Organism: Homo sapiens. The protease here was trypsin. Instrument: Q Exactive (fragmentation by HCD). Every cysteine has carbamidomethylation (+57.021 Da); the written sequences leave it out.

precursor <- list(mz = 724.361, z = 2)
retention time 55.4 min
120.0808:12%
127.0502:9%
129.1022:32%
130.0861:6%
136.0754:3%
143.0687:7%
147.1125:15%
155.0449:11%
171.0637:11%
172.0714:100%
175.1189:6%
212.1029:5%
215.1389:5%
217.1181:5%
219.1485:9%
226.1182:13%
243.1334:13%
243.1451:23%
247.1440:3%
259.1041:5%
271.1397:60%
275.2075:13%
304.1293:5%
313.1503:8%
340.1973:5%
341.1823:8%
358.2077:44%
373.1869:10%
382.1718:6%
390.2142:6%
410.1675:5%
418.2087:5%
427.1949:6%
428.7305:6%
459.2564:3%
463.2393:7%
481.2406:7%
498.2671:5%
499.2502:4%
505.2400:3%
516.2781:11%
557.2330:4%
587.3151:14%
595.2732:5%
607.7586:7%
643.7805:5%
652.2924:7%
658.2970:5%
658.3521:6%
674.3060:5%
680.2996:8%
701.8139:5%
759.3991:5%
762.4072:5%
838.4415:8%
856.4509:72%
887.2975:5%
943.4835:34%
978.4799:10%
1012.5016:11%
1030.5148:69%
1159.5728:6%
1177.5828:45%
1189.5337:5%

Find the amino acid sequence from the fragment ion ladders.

At charge 2+, a precursor m/z of 724.361 gives a neutral mass of 1446.707 Da.

The y series is read from the C-terminus and starts from water plus a proton (19.018):
y1 147.1125: +128.0947 = K
y3 358.2077: +211.0952 = a gap (could be N + P, in either order)
y4 459.2564: +101.0487 = T
y5 516.2781: +57.0217 = G
y6 587.3151: +71.0370 = A
y7 658.3521: +71.0370 = A
y8 759.3991: +101.0470 = T
y9 856.4509: +97.0518 = P
y10 943.4835: +87.0326 = S
y11 1030.5148: +87.0313 = S
y12 1177.5828: +147.0680 = F
Subtract the last y ion from the whole peptide (MH+): 270.13 = a gap (could be N + R, in either order)

b series read N-terminus first; origin at a proton (1.007):
b2 172.0714: +171.0641 = a gap (could be G + N, in either order)
b3 271.1397: +99.0683 = V
b4 418.2087: +147.0690 = F
b5 505.2400: +87.0313 = S

Putting the steps together: [171.0641 Da]VFSSPTAAGT[211.0952 Da]K. This is not a full sequence.

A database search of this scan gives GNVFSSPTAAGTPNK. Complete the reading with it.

The gap of 171.0641 is GN, calculated 171.064.
The gap of 211.0952 is PN, calculated 211.096.
The peptide's calculated mass is 1446.710 Da.

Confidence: very high
Peak annotations: {"immonium F": 120.0808, "y1-H2O+": 129.1022, "y1-NH3+": 130.0861, "y1+": 147.1125, "b2-NH3+": 155.0449, "b2+": 172.0714, "internal-PN": 212.1029, "internal-VF-CO": 219.1485, "a3+": 243.1451, "internal-VF": 247.1440, "b3+": 271.1397, "internal-TPN": 313.1503, "y3-H2O+": 340.1973, "y3-NH3+": 341.1823, "y3+": 358.2077, "a4+": 390.2142, "b4+": 418.2087, "y9++": 428.7305, "y4+": 459.2564, "y10-H2O++": 463.2393, "y5-H2O+": 498.2671, "y5-NH3+": 499.2502, "b5+": 505.2400, "y5+": 516.2781, "y6+": 587.3151, "y7+": 658.3521, "y8+": 759.3991, "y9-H2O+": 838.4415, "y9+": 856.4509, "y10+": 943.4835, "y11-H2O+": 1012.5016, "y11+": 1030.5148, "y12-H2O+": 1159.5728, "y12+": 1177.5828}